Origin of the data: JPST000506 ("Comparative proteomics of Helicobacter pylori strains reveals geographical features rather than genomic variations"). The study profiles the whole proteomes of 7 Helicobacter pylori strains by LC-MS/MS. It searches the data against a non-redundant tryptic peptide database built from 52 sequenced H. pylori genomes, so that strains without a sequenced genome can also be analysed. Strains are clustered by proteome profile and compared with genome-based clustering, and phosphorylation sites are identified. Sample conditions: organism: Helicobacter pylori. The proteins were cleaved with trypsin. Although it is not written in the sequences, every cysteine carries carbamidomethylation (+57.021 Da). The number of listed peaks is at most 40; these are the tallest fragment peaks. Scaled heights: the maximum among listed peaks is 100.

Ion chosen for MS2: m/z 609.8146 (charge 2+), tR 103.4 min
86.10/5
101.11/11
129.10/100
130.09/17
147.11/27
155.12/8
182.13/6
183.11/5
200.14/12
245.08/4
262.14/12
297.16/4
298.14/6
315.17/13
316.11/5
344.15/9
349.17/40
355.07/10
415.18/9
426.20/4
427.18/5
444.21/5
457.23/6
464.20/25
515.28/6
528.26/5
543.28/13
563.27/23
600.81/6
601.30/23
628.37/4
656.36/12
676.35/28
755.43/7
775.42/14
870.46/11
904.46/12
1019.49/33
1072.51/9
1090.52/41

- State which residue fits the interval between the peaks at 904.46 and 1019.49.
  The interval measures 115.03 and matches aspartate (D), residue mass 115.03.

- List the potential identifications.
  {"KADEVIVDSDK": "99%"}

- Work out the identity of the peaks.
  129.10 (y1-H2O+), 1090.52 (y10+), 349.17 (y3+), 1019.49 (y9+), 676.35 (y6+), 147.11 (y1+), 464.20 (y4+), 601.30 (parent-NH3++), 563.27 (y5+), 130.09 (y1-NH3+), 775.42 (y7+), 543.28 (b5+), 315.17 (b3+), 656.36 (b6+), 262.14 (y2+), 200.14 (b2+), 904.46 (y8+), 870.46 (b8+), 101.11 (a1+), 415.18 (ADEV internal), 1072.51 (b10+), 344.15 (DEV internal), 755.43 (b7+), 515.28 (a5+), 298.14 (b3-NH3+), 600.81 (parent-H2O++), 182.13 (b2-H2O+), 457.23 (DEVI internal), 183.11 (b2-NH3+), 444.21 (b4+), 316.11 (ADE internal), 427.18 (b4-NH3+), 86.10 (Imm-L/I), 628.37 (a6+), 426.20 (b4-H2O+), 297.16 (b3-H2O+), 245.08 (DE internal)